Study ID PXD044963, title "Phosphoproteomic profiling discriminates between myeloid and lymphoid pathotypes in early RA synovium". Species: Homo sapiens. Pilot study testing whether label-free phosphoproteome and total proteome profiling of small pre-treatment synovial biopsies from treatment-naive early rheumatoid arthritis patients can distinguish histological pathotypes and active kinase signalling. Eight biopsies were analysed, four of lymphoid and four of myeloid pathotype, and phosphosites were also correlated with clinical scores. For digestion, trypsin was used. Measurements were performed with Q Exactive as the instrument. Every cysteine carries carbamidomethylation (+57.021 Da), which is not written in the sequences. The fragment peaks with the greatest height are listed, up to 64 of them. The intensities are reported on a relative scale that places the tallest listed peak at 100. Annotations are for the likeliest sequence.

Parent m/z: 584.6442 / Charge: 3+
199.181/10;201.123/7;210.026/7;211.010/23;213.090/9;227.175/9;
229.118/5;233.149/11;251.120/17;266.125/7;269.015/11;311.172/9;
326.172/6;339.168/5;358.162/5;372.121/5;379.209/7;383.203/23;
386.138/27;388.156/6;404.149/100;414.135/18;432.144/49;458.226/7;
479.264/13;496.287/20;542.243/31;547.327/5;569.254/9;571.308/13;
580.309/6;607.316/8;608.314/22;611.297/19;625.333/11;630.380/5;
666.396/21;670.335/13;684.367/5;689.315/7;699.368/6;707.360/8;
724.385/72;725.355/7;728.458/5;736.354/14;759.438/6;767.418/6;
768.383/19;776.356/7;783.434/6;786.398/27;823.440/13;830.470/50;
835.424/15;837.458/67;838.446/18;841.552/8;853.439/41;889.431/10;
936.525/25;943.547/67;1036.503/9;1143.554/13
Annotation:
y3 +HQV	383.203
y4 +L	496.287
y7 +EDI	853.439
b4	458.226
b5 +L	571.308
b6 +Q	699.368
b7 +S	786.398
b10 +LED	1143.554
y2-17	229.118
y4-17	479.264
y7-18	835.424
b3-17	326.172
b7-18	768.383
int LED	358.162
int LHQ	379.209
Call: VDKDLQSLEDILHQV (confidence 99%)
Modified residues: none | Elemental formula: C76H126N20O27 | Explained intensity: 20% | Bonds covered: 8 of 14 | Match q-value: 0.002 | Neutral mass: 1750.911 Da | Cleavage: one end was not made by the enzyme | Residues the ladder does not order: V1-D4, E9-D10, H13-V15